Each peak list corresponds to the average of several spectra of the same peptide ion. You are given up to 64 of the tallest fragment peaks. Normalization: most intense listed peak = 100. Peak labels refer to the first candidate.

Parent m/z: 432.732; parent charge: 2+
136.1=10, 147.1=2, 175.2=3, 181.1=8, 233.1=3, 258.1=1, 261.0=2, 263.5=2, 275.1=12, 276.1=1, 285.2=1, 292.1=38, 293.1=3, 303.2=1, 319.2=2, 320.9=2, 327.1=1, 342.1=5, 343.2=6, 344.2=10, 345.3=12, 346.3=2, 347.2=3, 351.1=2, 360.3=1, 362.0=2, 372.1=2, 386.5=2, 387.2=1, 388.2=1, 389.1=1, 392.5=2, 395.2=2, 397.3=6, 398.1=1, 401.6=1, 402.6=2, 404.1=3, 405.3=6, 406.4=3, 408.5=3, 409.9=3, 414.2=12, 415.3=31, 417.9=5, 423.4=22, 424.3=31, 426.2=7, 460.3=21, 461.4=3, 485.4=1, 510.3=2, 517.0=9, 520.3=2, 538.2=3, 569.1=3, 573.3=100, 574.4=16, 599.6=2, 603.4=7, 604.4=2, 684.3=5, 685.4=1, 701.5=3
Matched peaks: 175.2 (y1 +R) | 345.3 (y3 +GI) | 460.3 (y4 +D) | 573.3 (y5 +I) | 701.5 (y6 +Q) | 292.1 (b2 +YQ) | 405.3 (b3 +I) | 520.3 (b4 +D) | 275.1 (b2-NH3) | 461.4 (y4 isotope) | 574.4 (y5 isotope)
Best hit: YQIDGIR [secure, 98%]
Mods: none
Molecular formula: C38H61N11O12
Calculated monoisotopic mass: 863.4501 Da
Matched intensity: 46%
Cleavages seen: 5 of 6
Protein match: Alpha-amylase 1 (aah1, O74922)
Position in protein: 221-227

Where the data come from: The sample under study is from Schizosaccharomyces pombe. The fragments were produced by CID. Low-resolution MS/MS; allow 0.5 m/z on fragment masses.